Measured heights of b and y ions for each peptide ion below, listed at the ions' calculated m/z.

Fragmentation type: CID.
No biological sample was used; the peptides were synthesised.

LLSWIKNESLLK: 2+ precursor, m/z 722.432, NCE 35
[609.348] 100 y10^2+
[831.493] 46 y7
[703.398] 36 y6
[944.578] 36 y8
[1217.689] 21 y10
[665.890] 18 y11^2+
[565.832] 14 y9^2+
[1184.667] 13 b10
[1297.751] 12 b11
[500.287] 11 b4
[460.313] 10 y4
[1130.657] 10 y9
[984.551] 8 b8
[1071.583] 7 b9
[260.197] 6 y2
[472.792] 6 y8^2+
[613.371] 6 b5
[592.837] 5 b10^2+
[227.175] 4 b2
[314.207] 4 b3
[589.356] 4 y5
[536.295] 3 b9^2+
[649.379] 3 b11^2+
[855.509] 2 b7
[373.281] 1 y3
[416.250] 1 y7^2+
[371.237] 1 b6^2+
[741.466] 1 b6
[428.258] 1 b7^2+
[1330.773] 1 y11
[352.203] 1 y6^2+

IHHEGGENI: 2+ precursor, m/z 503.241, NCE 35
[437.694] 100 b8^2+
[760.337] 14 b7
[446.699] 14 y8^2+
[246.145] 7 y2
[755.332] 7 y7
[251.150] 7 b2
[380.672] 6 b7^2+
[874.380] 5 b8
[388.209] 5 b3
[489.230] 3 y5
[631.295] 3 b6
[618.273] 3 y6
[517.252] 3 b4
[574.273] 2 b5
[892.391] 2 y8
[432.209] 1 y4
[375.187] 1 y3
[316.151] 1 b6^2+
[259.130] 1 b4^2+

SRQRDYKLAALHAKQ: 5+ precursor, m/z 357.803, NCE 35
[381.561] 100 y10^3+
[322.167] 77 b5^2+
[426.259] 14 y8^2+
[467.746] 13 b7^2+
[369.716] 10 y7^2+
[284.508] 5 y8^3+
[349.861] 4 b8^3+
[346.208] 4 y3
[434.914] 3 b11^3+
[403.699] 3 b6^2+
[480.600] 3 b12^3+
[490.306] 2 y9^2+
[334.198] 2 y6^2+
[483.267] 2 y4
[312.167] 2 b7^3+
[298.679] 2 y5^2+
[147.076] 2 y1
[242.137] 2 y4^2+
[471.937] 2 y12^3+
[504.279] 1 b13^3+
[275.171] 1 y2
[596.352] 1 y5
[667.389] 1 y6
[397.219] 1 b10^3+
[327.206] 1 y9^3+
[244.140] 1 b2
[546.978] 1 b14^3+
[373.540] 1 b9^3+
[264.654] 1 b4^2+
[524.288] 1 b8^2+
[559.807] 1 b9^2+
[215.114] 1 b5^3+
[738.426] 1 y7
[269.468] 1 b6^3+
[595.325] 1 b10^2+
[419.903] 1 y11^3+
[571.838] 1 y10^2+
[528.300] 1 b4
[514.623] 1 y13^3+
[372.199] 1 b3
[223.134] 1 y6^3+
[643.327] 1 b5
[707.402] 1 y12^2+
[851.510] 1 y8
[161.761] 1 y4^3+
[629.351] 1 y11^2+
[651.867] 1 b11^2+
[138.089] 1 y2^2+

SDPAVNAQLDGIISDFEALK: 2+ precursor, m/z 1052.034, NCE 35
[951.004] 100 y18^2+
[922.488] 49 y8
[809.404] 45 y7
[1207.620] 35 y11
[1633.843] 29 y15
[1092.594] 26 y10
[1320.705] 24 y12
[1181.580] 23 b12
[1294.664] 19 b13
[896.447] 17 b9
[1011.474] 16 b10
[1448.763] 15 y13
[470.225] 14 b5
[1035.572] 13 y9
[1519.800] 13 y14
[783.363] 12 b8
[655.305] 12 b7
[722.372] 9 y6
[1008.518] 9 y19^2+
[607.345] 8 y5
[584.267] 6 b6
[460.277] 3 y4
[1772.834] 3 b17
[1381.696] 3 b14
[1068.496] 3 b11
[1496.723] 3 b15
[1732.912] 3 y16
[1843.871] 3 b18
[371.156] 3 b4
[1956.955] 2 b19
[1643.791] 2 b16
[331.234] 2 y3
[902.478] 2 y17^2+
[604.314] 2 y11^2+
[760.404] 2 y14^2+
[817.425] 1 y15^2+
[1803.949] 1 y17
[1901.001] 1 y18
[300.119] 1 b3

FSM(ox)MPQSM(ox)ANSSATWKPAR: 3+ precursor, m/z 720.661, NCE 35
[824.399] 100 y15^2+
[889.919] 26 y16^2+
[711.843] 22 y13^2+
[382.143] 7 b3
[513.184] 4 b4
[594.810] 4 y11^2+
[668.327] 4 y12^2+
[775.873] 3 y14^2+
[1006.953] 3 y18^2+
[343.209] 2 y3
[829.468] 2 y7
[657.383] 2 y5
[972.362] 2 b8
[610.236] 2 b5
[758.431] 2 y6
[471.304] 2 y4
[559.291] 1 y10^2+
[738.295] 1 b6
[993.431] 1 b18^2+
[909.386] 1 b16^2+
[916.500] 1 y8
[235.108] 1 b2
[458.754] 1 y8^2+
[379.719] 1 y6^2+
[502.270] 1 y9^2+
[957.913] 1 b17^2+
[415.238] 1 y7^2+
[1003.532] 1 y9
[1157.442] 1 b10
[329.195] 1 y5^2+
[1117.575] 1 y10
[1043.400] 1 b9
[1244.474] 1 b11
[1188.612] 1 y11
[1422.679] 1 y13
[1503.591] 1 b14
[1402.544] 1 b13
[246.156] 1 y2
[236.156] 1 y4^2+

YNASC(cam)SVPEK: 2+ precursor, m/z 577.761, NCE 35
[373.208] 100 y3
[877.408] 63 y8
[806.371] 36 y7
[278.114] 31 b2
[782.314] 31 b7
[719.339] 17 y6
[559.309] 14 y5
[349.151] 12 b3
[472.277] 7 y4
[991.451] 6 y9
[436.183] 4 b4
[1008.409] 3 b9
[683.245] 2 b6
[596.213] 2 b5
[496.229] 2 y9^2+
[879.367] 2 b8
[439.208] 1 y8^2+
[276.155] 1 y2
[360.173] 1 y6^2+
[280.158] 1 y5^2+
[403.689] 1 y7^2+

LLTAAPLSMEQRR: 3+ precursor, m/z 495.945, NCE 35
[630.330] 100 y11^2+
[227.175] 10 b2
[579.806] 9 y10^2+
[508.769] 7 y8^2+
[544.287] 4 y9^2+
[686.872] 4 y12^2+
[470.297] 2 b5
[331.220] 2 y2
[328.223] 2 b3
[230.143] 1 y3^2+
[460.243] 1 y7^2+
[399.260] 1 b4
[403.701] 1 y6^2+
[656.358] 1 b12^2+
[588.321] 1 y4
[360.185] 1 y5^2+
[175.119] 1 y1
[680.434] 1 b7
[806.394] 1 y6
[719.362] 1 y5
[567.350] 1 b6
[294.664] 1 y4^2+
[1027.549] 1 b10
[166.114] 1 y2^2+

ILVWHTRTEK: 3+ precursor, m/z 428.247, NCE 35
[528.783] 100 y8^2+
[585.325] 14 y9^2+
[227.175] 9 b2
[479.249] 8 y7^2+
[386.209] 2 y6^2+
[568.814] 2 b9^2+
[326.244] 1 b3
[377.203] 1 y3
[317.680] 1 y5^2+
[771.411] 1 y6
[634.352] 1 y5
[512.323] 1 b4
[147.113] 1 y1
[649.382] 1 b5
[453.769] 1 b7^2+
[533.304] 1 y4
[504.293] 1 b8^2+
[267.156] 1 y4^2+
[375.719] 1 b6^2+
[276.155] 1 y2
[325.195] 1 b5^2+
[957.490] 1 y7
[750.430] 1 b6
[189.105] 1 y3^2+
[906.531] 1 b7
[138.581] 1 y2^2+

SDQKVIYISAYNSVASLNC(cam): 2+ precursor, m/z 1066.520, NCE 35
[947.520] 100 b8
[1185.521] 63 y11
[671.372] 37 b6
[1034.552] 34 b9
[1461.668] 32 y13
[834.436] 25 b7
[1268.652] 18 b11
[564.245] 18 y5
[1298.604] 17 y12
[1568.796] 16 b14
[1027.451] 15 y9
[1639.833] 14 b15
[1105.589] 13 b10
[864.388] 12 y8
[977.499] 11 b18^2+
[1382.695] 9 b12
[558.288] 9 b5
[1839.949] 8 b17
[493.208] 7 y4
[1098.488] 7 y10
[920.478] 7 b17^2+
[406.175] 6 y3
[750.345] 5 y7
[1574.752] 5 y14
[663.313] 5 y6
[863.936] 4 b16^2+
[1726.865] 4 b16
[901.461] 3 y16^2+
[459.220] 3 b4
[1469.727] 3 b13
[735.367] 3 b13^2+
[1023.004] 2 y18^2+
[553.298] 2 b10^2+
[820.420] 2 b15^2+
[1673.820] 1 y15
[1801.915] 1 y16
[691.851] 1 b12^2+
[331.125] 1 b3
[1953.992] 1 b18

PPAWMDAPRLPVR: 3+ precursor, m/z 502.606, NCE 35
[404.761] 100 y7^2+
[704.880] 97 y12^2+
[698.297] 40 b6
[656.353] 36 y11^2+
[484.324] 17 y4
[620.835] 15 y10^2+
[666.350] 12 b12^2+
[527.795] 8 y9^2+
[175.119] 4 y1
[462.275] 3 y8^2+
[371.240] 2 y3
[369.243] 2 y6^2+
[808.515] 2 y7
[452.229] 2 b4
[266.150] 1 b3
[583.270] 1 b5
[640.425] 1 y5
[195.113] 1 b2
[769.334] 1 b7
[568.289] 1 b10^2+
[320.716] 1 y5^2+
[616.816] 1 b11^2+
[737.478] 1 y6
[274.187] 1 y2
[186.124] 1 y3^2+
[866.387] 1 b8
[923.542] 1 y8
[1240.662] 1 y10
[1022.488] 1 b9

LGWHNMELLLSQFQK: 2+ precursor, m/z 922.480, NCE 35
[744.387] 100 y12^2+
[637.330] 88 y5
[1207.629] 77 b10
[1350.709] 66 y11
[1094.545] 65 b9
[750.414] 62 y6
[863.499] 49 y7
[1236.666] 44 y10
[976.583] 41 y8
[1105.625] 40 y9
[981.461] 37 b8
[868.377] 33 b7
[739.334] 25 b6
[837.427] 22 y13^2+
[865.938] 22 y14^2+
[608.294] 19 b5
[1294.661] 18 b11
[494.251] 16 b4
[422.240] 16 y3
[550.298] 15 y4
[1569.788] 12 b13
[849.427] 11 b14^2+
[1422.720] 11 b12
[491.234] 9 b8^2+
[1487.767] 8 y12
[785.398] 7 b13^2+
[553.316] 6 y9^2+
[711.864] 5 b12^2+
[647.834] 4 b11^2+
[1697.847] 4 b14
[604.318] 4 b10^2+
[547.776] 3 b9^2+
[275.171] 2 y2
[675.858] 2 y11^2+
[357.192] 1 b3
[432.253] 1 y7^2+
[1730.868] 1 y14
[1673.847] 1 y13